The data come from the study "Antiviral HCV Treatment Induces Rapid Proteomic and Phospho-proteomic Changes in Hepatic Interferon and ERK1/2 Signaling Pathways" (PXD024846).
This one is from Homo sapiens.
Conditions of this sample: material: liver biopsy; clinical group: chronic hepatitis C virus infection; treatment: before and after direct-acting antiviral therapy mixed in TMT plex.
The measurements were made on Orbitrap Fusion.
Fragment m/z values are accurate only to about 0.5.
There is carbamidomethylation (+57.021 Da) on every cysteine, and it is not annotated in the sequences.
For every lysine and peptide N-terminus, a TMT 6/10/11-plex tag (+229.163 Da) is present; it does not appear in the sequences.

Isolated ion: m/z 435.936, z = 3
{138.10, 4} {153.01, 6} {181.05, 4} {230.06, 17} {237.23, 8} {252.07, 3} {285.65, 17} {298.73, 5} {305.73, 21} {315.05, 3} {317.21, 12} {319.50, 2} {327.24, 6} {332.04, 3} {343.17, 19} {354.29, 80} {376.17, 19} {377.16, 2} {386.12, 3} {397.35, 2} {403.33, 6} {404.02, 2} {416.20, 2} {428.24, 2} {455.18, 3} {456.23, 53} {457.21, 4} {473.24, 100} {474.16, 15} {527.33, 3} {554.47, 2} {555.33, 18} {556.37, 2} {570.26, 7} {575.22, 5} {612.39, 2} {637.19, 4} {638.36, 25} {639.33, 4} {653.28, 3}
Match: LLVT(+79.97)PPK (prob. 0.99)
Mods: phosphorylation on T4
Molecular formula: C53[13C]8H107N10[15N]2O16P
Calculated monoisotopic mass: 1304.7875 Da
Intensity explained: 61%
Backbone bonds with an ion: 6 of 6
Protein's organism: Homo sapiens
Observed mass: 1304.786 Da
Residues the ladder does not order: none
Peak annotations: 376.17 y1+ | 473.24 y2+ | 570.26 y3+ | 285.65 y3++ | 343.17 b1+ | 456.23 b2+ | 555.33 b3+ | 455.18 y2-H2O+ | 653.28 y4-H3PO4+ | 327.24 y4-H3PO4++ | 638.36 b4-H3PO4+ | 428.24 a2+ | 527.33 a3+ | 377.16 y1+ isotope | 457.21 b2+ isotope | 474.16 y2+ isotope | 556.37 b3+ isotope | 639.33 b4-H3PO4+ isotope